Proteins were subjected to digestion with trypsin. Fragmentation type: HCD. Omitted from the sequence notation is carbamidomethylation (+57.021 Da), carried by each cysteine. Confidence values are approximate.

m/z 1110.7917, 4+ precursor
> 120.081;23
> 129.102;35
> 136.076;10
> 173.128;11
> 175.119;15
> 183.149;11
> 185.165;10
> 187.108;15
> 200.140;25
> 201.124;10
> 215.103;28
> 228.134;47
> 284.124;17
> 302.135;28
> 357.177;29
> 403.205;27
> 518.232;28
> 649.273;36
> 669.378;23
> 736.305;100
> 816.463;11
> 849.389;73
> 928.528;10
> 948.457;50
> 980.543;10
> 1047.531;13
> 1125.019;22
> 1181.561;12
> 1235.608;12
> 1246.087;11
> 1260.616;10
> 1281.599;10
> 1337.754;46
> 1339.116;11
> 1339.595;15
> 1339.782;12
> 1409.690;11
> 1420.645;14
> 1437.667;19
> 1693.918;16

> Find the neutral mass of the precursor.
4439.138 Da, found by subtracting 1.00728 from the m/z and multiplying the difference by 4.

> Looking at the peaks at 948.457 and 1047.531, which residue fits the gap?
Measured gap 99.074 versus residue mass 99.068: a match to valine (V).

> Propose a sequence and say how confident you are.
VDSLNDEINFLKVLYDAELSQMQTHVSDTSVVLSMDNNR
P(correct): 0.99

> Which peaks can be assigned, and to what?
120.081 imm. F
136.076 imm. Y
173.128 int(SL-CO)
175.119 y1+
187.108 a2+
200.140 int(LN-CO)
201.124 int(SL)
215.103 b2+
228.134 int(LN)
284.124 b3-H2O+
302.135 b3+
357.177 int(EIN)
403.205 y3+
518.232 y4+
649.273 y5+
736.305 y6+
849.389 y7+
948.457 y8+
1047.531 y9+
1125.019 y20++
1181.561 y21++
1235.608 y11+
1246.087 y22++
1260.616 b11+
1281.599 y23++
1339.116 y24++
1420.645 y25++
1437.667 y13+

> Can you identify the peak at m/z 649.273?
The ion y5+ gives the peak at m/z 649.273; it corresponds to the last 5 residues (MDNNR), charge 1+.